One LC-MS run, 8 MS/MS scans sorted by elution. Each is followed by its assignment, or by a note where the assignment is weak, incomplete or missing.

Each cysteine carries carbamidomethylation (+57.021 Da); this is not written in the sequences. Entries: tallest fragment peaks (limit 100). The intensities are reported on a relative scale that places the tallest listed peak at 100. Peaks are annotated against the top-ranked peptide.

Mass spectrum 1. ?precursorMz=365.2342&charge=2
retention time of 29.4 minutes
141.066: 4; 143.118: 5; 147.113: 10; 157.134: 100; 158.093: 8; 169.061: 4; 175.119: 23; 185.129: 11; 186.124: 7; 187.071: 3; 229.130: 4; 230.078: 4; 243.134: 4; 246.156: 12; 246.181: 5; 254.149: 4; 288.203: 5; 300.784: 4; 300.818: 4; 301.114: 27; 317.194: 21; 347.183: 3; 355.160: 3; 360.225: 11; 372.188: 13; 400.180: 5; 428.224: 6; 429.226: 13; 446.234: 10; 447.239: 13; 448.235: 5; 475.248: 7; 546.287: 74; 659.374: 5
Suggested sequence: no reliable match

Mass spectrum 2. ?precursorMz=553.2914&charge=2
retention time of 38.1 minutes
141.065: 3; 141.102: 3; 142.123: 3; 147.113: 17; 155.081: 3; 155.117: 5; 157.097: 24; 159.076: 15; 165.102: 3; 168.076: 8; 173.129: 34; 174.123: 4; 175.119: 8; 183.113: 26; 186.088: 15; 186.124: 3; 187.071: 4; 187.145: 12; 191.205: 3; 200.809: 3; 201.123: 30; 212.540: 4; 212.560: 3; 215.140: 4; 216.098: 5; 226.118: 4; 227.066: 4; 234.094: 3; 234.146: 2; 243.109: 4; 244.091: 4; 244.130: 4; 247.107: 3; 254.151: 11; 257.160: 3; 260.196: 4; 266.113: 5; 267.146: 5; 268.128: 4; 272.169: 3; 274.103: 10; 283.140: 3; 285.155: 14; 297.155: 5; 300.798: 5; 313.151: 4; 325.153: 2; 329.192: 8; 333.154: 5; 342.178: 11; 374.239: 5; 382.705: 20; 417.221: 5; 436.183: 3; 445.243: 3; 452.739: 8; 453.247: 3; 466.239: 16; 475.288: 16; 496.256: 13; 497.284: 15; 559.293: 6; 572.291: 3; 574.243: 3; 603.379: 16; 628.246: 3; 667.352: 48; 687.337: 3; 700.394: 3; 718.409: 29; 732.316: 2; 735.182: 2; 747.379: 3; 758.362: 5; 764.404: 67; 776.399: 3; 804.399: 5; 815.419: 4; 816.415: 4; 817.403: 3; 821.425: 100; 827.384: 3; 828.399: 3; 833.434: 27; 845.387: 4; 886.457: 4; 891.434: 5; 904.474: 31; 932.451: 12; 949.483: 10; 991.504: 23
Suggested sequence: unknown

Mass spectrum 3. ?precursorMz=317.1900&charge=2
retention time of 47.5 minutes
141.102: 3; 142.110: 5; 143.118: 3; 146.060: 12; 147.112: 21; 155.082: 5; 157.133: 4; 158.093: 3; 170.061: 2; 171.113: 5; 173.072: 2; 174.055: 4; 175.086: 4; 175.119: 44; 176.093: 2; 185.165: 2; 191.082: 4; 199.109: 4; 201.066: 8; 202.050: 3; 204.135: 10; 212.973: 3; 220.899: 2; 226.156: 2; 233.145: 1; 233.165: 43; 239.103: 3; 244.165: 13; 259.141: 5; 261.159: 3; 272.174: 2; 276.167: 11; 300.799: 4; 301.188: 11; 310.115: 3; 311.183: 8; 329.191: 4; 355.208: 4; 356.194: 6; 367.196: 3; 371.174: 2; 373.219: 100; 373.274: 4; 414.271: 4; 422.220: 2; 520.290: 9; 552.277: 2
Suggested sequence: no peptide assigned

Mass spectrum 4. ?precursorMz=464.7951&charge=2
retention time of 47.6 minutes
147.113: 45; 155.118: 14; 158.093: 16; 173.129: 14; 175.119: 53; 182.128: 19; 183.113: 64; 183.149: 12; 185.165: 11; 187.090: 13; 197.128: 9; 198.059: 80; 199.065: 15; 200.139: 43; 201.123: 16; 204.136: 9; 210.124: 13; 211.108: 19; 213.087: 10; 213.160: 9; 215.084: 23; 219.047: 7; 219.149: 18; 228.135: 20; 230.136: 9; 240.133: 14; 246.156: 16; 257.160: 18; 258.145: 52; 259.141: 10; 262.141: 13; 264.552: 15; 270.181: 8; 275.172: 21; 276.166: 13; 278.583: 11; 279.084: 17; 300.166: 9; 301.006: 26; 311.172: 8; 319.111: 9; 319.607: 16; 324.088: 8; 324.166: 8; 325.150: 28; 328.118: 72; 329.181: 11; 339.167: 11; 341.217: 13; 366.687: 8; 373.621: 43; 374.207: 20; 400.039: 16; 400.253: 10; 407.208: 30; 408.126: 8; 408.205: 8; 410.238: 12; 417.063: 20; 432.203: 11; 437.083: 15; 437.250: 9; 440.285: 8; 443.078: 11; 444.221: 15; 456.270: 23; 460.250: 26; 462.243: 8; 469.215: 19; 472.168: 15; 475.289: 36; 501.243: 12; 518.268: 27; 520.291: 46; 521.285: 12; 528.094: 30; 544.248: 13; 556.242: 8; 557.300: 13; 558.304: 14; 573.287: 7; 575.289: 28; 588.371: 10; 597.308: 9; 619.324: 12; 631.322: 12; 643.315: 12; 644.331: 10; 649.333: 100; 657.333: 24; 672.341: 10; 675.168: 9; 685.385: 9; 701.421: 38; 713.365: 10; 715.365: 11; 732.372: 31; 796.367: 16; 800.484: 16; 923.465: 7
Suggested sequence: none found
Seems to contain ions of: MM(ox)EIMTR [z=2] - y1 175.119, y2 276.166, b2 279.084, y3 407.208, b3 408.126, y4 520.291, y5 649.333, y6 796.367

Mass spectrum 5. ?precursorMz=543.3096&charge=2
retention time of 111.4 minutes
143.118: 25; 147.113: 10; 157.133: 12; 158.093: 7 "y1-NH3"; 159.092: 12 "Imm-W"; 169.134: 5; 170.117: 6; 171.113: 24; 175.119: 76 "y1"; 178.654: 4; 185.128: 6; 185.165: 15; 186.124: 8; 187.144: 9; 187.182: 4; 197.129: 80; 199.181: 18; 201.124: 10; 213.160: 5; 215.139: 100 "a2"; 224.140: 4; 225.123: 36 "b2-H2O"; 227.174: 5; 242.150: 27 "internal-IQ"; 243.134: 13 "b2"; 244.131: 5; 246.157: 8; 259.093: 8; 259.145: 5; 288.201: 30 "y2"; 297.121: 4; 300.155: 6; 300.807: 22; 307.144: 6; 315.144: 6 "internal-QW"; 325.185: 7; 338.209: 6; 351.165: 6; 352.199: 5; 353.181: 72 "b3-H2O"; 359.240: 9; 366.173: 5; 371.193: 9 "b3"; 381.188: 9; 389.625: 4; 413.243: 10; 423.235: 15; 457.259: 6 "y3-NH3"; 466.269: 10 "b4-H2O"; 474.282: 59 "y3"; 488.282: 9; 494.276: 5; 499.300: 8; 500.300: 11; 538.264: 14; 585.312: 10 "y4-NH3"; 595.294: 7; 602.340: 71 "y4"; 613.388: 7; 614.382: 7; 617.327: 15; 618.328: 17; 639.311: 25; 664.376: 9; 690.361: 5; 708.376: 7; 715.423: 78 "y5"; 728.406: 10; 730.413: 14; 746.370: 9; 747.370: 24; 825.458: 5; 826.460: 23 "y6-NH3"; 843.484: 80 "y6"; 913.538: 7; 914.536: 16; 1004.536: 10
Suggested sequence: EIQLQWLR (prob. 0.95)
Formula: C50H80N14O13
Share of listed intensity explained: 54%
Bond coverage: 6 of 7

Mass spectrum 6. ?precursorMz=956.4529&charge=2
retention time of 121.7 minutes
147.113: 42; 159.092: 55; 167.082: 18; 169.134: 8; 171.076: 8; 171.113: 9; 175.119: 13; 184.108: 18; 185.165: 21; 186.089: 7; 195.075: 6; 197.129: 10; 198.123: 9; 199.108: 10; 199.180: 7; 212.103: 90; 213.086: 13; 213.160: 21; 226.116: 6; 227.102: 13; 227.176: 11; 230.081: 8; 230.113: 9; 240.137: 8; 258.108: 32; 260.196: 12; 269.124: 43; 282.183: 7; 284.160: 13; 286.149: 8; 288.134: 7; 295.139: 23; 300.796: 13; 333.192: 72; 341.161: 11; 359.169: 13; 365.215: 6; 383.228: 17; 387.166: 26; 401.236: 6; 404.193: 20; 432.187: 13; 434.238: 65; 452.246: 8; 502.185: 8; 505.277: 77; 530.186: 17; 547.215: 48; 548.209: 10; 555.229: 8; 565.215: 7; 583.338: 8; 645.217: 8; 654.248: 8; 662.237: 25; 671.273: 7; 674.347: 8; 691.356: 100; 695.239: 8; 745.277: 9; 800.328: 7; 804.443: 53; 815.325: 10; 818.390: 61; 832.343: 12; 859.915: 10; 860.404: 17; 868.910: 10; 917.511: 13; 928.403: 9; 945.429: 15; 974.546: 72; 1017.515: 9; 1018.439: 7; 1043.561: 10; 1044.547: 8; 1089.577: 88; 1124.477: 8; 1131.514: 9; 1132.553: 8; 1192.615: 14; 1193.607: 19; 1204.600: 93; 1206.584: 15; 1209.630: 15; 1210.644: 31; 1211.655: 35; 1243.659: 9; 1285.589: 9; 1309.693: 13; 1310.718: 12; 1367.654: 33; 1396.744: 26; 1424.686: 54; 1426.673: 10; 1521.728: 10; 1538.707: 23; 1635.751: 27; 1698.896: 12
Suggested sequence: unassigned

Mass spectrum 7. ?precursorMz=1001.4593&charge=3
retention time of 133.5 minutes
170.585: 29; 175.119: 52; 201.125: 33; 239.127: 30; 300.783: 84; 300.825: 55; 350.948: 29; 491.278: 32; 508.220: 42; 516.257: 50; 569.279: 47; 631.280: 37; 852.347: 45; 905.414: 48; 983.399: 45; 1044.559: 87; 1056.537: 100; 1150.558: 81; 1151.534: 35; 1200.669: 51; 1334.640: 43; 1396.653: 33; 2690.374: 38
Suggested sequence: unknown

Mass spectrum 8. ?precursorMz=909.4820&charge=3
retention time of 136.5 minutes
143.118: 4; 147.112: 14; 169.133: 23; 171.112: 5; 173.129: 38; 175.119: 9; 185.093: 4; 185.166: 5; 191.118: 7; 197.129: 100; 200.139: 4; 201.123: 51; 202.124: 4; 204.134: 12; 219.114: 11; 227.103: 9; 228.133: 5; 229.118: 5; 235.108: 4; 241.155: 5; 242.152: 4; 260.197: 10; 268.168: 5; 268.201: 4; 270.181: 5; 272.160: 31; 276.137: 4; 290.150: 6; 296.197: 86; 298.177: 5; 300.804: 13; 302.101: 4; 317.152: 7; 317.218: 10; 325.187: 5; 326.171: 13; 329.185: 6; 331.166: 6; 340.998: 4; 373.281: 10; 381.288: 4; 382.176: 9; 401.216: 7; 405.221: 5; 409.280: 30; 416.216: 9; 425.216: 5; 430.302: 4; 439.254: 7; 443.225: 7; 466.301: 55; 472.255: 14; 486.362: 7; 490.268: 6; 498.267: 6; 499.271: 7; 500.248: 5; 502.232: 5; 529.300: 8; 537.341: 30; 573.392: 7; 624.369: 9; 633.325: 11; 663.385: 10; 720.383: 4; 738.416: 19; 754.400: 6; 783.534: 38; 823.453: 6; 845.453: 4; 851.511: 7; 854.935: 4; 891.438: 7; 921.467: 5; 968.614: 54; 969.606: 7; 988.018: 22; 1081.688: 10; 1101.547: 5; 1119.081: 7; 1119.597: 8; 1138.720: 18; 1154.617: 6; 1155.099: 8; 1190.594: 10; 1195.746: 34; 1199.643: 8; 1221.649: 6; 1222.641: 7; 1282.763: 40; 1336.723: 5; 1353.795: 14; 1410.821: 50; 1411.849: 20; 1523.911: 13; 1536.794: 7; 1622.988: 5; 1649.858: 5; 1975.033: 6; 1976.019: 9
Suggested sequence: unassigned

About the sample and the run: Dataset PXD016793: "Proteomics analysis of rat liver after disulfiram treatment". In terms of species, the sample is from Rattus norvegicus. Conditions of this sample: strain: Sprague-Dawley; material: liver; treatment: disulfiram; dose: 100 mg/kg body weight; medium: standard diet; time: 12 weeks. Proteolytic enzyme: trypsin. The instrument in this experiment was Q Exactive; ions were fragmented by HCD.